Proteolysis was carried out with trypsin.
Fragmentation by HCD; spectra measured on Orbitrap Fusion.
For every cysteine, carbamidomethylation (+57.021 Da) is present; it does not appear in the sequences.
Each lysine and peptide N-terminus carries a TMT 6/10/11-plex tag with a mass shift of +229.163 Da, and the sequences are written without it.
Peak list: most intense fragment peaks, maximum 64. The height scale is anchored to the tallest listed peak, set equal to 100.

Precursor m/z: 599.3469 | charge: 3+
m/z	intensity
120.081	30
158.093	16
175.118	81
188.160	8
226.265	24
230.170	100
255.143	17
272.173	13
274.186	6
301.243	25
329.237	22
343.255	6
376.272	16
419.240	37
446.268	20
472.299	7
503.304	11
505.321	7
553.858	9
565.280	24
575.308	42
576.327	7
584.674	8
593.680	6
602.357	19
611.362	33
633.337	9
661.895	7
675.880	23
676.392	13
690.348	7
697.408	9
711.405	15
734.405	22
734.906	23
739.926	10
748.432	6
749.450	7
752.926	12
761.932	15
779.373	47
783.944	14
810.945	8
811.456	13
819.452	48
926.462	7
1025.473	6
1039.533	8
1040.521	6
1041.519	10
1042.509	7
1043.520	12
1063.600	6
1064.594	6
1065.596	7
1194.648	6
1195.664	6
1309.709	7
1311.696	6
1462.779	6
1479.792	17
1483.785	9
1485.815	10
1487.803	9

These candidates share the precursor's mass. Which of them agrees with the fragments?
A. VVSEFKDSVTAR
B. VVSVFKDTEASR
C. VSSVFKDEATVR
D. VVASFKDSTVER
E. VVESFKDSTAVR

VSSVFKDEATVR, candidate C. The counts of b and y ions that match are 7 for A, 4 for B, 16 for C, 6 for D and 9 for E.

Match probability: 99%
Assigned peaks: [(120.081, "imm. F"), (158.093, "y1-17"), (175.118, "y1"), (230.170, "whole tag"), (274.186, "y2"), (301.243, "a1"), (329.237, "b1"), (446.268, "y4"), (503.304, "b3"), (553.858, "b6^2+"), (575.308, "y5"), (593.680, "p-17^3+"), (602.357, "b7-18^2+"), (611.362, "b7^2+"), (675.880, "b8^2+"), (690.348, "y6"), (711.405, "b9^2+"), (734.405, "y11^2+"), (734.906, "y11^2+ isotope"), (749.450, "b5"), (752.926, "b10-18^2+"), (761.932, "b10^2+"), (811.456, "b11^2+"), (1194.648, "y8")]